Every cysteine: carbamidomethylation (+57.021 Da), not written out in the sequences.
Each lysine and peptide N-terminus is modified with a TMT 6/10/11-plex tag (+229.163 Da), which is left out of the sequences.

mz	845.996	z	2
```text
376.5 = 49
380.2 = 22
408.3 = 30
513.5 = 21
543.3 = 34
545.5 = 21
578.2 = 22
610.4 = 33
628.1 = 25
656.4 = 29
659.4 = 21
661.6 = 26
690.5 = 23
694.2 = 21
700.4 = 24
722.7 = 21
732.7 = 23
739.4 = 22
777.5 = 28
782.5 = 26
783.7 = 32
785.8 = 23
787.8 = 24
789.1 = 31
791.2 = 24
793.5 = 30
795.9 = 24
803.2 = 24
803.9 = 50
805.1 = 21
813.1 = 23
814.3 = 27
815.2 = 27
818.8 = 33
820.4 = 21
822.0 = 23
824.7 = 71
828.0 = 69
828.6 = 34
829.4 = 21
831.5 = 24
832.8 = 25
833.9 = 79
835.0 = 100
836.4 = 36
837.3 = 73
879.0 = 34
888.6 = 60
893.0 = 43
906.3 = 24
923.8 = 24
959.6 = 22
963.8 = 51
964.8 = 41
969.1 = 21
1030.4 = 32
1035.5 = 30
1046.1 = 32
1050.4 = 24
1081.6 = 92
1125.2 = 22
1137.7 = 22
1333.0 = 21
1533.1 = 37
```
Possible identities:
1) VTLLFYDSFK [very likely, 95%]
Modifications: only the fixed ones | Chemical formula: C77[13C]8H129N13[15N]2O20 | Cleavages seen: 5 of 9 | Species: Paratrimastix pyriformis | Observed mass: 1689.977 Da
Explained peaks: {"376.5": "y1", "543.3": "b3", "610.4": "y3", "656.4": "b4", "837.3": "prec-H2O²⁺", "888.6": "y5", "1035.5": "y6", "1081.6": "b7"}

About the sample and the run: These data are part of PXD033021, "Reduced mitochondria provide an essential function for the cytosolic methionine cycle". Sample from Paratrimastix pyriformis. Conditions of this sample: material: cells; tmt channels: differential centrifugation subcellular fractions (LOPIT). Digestion of the proteins employed trypsin. Acquired on Orbitrap Fusion with CID. Expect fragment mass errors of up to 0.5 m/z.